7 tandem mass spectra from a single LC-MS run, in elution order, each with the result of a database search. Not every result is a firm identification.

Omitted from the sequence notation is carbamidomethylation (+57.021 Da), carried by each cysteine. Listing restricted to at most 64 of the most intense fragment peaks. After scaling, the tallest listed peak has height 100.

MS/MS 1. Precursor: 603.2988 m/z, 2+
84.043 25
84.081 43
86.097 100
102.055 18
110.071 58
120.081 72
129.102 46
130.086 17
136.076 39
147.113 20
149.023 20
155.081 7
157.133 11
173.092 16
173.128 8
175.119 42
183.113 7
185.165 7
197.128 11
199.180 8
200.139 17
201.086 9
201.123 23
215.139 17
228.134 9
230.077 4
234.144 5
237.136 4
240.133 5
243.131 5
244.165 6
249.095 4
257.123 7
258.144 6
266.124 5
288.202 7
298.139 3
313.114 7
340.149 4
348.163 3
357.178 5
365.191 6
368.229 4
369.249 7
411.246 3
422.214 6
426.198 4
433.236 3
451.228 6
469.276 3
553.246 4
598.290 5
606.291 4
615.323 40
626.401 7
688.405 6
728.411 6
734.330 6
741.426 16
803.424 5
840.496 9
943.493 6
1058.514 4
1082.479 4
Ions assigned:
m/z 84.043: E-H2O immonium
m/z 86.097: L/I immonium
m/z 102.055: E immonium
m/z 173.092: a2
m/z 175.119: y1
m/z 201.086: b2
m/z 288.202: y2
m/z 688.405: y6
m/z 803.424: y7
Top hit: AETTDSVDVLR
Match confidence: strong
Calculated monoisotopic mass: 1204.5935 Da
Precursor mass error: -8.7 ppm
Intensity explained: 26%
Observed mass: 1204.583 Da

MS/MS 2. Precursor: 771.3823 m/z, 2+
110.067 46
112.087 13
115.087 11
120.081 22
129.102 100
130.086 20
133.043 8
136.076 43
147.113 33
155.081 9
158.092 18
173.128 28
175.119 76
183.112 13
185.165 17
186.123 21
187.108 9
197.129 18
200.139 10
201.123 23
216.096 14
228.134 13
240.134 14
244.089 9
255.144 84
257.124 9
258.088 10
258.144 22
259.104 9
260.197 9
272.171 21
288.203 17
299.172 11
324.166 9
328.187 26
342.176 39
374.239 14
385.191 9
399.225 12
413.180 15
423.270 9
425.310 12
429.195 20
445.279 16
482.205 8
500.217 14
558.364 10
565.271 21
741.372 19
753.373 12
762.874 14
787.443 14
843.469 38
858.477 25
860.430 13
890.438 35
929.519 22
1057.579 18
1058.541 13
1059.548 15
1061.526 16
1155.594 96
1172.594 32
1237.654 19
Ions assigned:
m/z 112.087: R-NH3 immonium
m/z 136.076: Y immonium
m/z 158.092: y1-NH3
m/z 175.119: y1
m/z 762.874: precursor-NH3++
m/z 860.430: y7
Top hit: GWTHSIYNHISAR
Match confidence: weak
Observed mass: 1540.750 Da

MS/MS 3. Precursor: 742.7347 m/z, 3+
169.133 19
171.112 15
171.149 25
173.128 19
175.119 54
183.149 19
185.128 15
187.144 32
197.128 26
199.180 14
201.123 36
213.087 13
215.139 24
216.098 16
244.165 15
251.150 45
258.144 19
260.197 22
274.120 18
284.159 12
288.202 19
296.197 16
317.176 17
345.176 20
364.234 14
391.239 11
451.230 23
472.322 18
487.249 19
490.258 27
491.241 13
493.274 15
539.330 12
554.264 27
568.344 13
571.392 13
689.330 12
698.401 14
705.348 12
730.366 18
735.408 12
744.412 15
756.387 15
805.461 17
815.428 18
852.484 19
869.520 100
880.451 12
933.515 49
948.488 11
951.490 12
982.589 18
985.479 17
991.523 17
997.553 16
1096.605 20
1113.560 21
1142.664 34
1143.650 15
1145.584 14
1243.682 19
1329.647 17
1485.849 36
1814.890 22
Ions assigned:
m/z 175.119: y1
m/z 274.120: b2-H2O
m/z 288.202: y2
m/z 472.322: y4
m/z 571.392: y5
m/z 756.387: y13++
m/z 805.461: y7
m/z 869.520: y8-CH4SO
m/z 933.515: y8
m/z 948.488: b8-NH3
m/z 1243.682: y11-H2O
Top hit: QYKPVVYSNTIQSM[+15.9949]VAILR
Match confidence: strong
Calculated monoisotopic mass: 2225.1878 Da
Precursor mass error: -2.5 ppm
Intensity explained: 25%
Observed mass: 2225.182 Da

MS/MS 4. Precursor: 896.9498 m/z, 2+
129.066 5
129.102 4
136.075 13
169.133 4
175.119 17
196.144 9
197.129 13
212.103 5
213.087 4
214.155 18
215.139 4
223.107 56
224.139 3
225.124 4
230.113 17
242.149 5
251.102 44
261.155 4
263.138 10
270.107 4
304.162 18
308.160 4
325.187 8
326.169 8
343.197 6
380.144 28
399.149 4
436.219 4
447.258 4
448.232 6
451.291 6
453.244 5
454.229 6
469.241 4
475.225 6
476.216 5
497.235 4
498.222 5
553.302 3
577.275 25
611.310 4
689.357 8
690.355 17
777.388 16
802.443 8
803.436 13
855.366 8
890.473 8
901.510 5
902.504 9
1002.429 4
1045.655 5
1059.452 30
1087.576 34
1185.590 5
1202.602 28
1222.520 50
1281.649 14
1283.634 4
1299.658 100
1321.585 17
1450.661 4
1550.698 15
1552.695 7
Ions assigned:
m/z 129.102: y1-H2O
m/z 261.155: y2
m/z 270.107: b3-NH3
m/z 690.355: y6
m/z 777.388: y7
Top hit: QGTSSRQLASSGVCLNK
Match confidence: weak
Other candidates: QTGSSRQLASSGVCLNK (very weak)
Observed mass: 1791.885 Da

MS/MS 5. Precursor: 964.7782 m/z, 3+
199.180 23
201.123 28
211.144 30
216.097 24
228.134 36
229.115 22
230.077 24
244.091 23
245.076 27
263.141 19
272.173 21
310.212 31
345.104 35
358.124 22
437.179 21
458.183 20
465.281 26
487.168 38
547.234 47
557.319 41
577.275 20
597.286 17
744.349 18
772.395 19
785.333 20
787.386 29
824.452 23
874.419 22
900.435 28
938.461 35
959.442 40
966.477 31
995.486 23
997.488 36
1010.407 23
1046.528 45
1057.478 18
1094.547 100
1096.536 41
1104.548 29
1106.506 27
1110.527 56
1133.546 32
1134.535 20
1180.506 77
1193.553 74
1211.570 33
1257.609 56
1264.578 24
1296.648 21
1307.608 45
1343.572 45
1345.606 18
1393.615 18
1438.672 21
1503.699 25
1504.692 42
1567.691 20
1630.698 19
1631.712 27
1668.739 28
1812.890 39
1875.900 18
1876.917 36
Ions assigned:
m/z 272.173: y2
m/z 557.319: y4
m/z 900.435: y7
m/z 997.488: y8
m/z 1094.547: y9
m/z 1257.609: y10
Top hit: AM[+15.9949]SHFETNSVSSNNIYPPPMDWVPR
Match confidence: strong
Calculated monoisotopic mass: 2891.3007 Da
Precursor mass error: +4.2 ppm
Intensity explained: 14%
Observed mass: 2891.313 Da

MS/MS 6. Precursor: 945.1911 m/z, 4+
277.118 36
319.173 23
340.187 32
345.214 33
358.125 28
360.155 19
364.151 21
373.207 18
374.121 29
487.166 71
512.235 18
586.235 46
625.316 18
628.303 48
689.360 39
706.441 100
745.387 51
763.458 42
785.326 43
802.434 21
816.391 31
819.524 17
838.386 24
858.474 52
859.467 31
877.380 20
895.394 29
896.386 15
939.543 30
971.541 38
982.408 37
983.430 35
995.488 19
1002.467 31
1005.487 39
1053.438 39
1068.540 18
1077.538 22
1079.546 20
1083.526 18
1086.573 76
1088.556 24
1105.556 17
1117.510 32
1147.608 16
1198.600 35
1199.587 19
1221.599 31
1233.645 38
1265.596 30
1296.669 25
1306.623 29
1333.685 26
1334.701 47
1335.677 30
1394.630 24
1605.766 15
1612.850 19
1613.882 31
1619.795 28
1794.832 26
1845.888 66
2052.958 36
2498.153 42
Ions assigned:
m/z 877.380: y8-H2O
m/z 895.394: y8
m/z 982.408: y9
m/z 1053.438: y10
m/z 1105.556: b12
m/z 1221.599: y34+++
m/z 1306.623: b24++
m/z 1333.685: b14
m/z 1394.630: y13
Top hit: DAPLVAGHTGSVLDIQWCPHNDDLIASGSEDCTVK
Match confidence: weak
Observed mass: 3776.735 Da

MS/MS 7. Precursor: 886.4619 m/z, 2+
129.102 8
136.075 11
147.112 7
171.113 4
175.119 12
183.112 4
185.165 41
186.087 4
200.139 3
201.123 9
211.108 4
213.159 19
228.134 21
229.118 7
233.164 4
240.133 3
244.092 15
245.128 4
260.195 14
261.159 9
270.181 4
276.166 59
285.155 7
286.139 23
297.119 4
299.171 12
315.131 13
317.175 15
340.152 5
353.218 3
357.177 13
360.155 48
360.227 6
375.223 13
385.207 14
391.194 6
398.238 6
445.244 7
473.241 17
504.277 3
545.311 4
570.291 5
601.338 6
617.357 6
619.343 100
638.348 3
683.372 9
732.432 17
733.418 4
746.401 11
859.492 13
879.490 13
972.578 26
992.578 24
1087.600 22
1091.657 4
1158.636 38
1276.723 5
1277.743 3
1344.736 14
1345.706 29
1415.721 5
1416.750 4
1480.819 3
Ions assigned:
m/z 175.119: y1
m/z 200.139: a2
m/z 211.108: b2-NH3
m/z 228.134: b2
m/z 276.166: y2
m/z 297.119: int. NEA-H2O
m/z 315.131: int. NEA
m/z 340.152: b3-NH3
m/z 357.177: b3
m/z 391.194: y3
m/z 504.277: y4
m/z 617.357: y5
m/z 746.401: y6
m/z 859.492: y7
m/z 972.578: y8
m/z 1087.600: y9
m/z 1158.636: y10
m/z 1344.736: y11
Top hit: INEAWADLLELIDTR
Match confidence: very strong
Calculated monoisotopic mass: 1770.9152 Da
Precursor mass error: -3.4 ppm
Intensity explained: 32%
Species: Schistosoma mansoni
Observed mass: 1770.909 Da

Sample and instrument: Sample organism: Schistosoma mansoni. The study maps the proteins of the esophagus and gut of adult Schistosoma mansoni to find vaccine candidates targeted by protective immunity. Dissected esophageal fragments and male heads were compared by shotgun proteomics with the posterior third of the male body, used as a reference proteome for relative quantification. The sample: material: male posterior third (back end); time: adult, 45 days after mouse infection; sex: male. The peptides come from proteins digested with trypsin.